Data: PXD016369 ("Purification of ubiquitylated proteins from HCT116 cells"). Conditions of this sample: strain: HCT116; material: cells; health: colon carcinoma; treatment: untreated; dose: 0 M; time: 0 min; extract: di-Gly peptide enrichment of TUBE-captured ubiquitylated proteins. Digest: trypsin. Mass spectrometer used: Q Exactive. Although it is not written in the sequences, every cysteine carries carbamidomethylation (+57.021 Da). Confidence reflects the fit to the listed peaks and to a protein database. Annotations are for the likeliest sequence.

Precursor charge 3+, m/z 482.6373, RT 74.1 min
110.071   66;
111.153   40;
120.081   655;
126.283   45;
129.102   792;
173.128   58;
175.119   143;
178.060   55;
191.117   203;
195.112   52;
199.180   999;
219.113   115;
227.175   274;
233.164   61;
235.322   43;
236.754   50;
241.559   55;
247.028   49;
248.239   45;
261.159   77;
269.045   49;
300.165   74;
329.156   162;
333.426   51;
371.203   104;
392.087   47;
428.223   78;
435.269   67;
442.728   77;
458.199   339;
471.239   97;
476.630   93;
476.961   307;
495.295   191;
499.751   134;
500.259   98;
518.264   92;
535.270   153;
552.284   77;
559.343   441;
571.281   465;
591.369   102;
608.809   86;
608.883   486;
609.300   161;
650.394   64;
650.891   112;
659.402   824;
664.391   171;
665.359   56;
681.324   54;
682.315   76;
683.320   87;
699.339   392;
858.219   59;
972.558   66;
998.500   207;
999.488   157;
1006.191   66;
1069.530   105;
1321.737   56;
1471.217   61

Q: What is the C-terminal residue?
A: Arginine, symbol R.

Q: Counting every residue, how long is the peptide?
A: The peptide has 12 residues.

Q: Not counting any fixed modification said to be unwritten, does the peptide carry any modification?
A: No.

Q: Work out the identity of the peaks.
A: y1 at 175.119 | y3 at 435.269 | y4 at 591.369 | y8++ at 495.295 | y9++ at 559.343 | y10++ at 608.883 | y11++ at 659.402 | y8-NH3 at 972.558 | y11-H2O++ at 650.394 | y11-NH3++ at 650.891 | precursor-H2O+++ at 476.630 | precursor-NH3+++ at 476.961 | imm F at 120.081

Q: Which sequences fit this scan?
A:
1. KTVKAVIDRFLR - 99%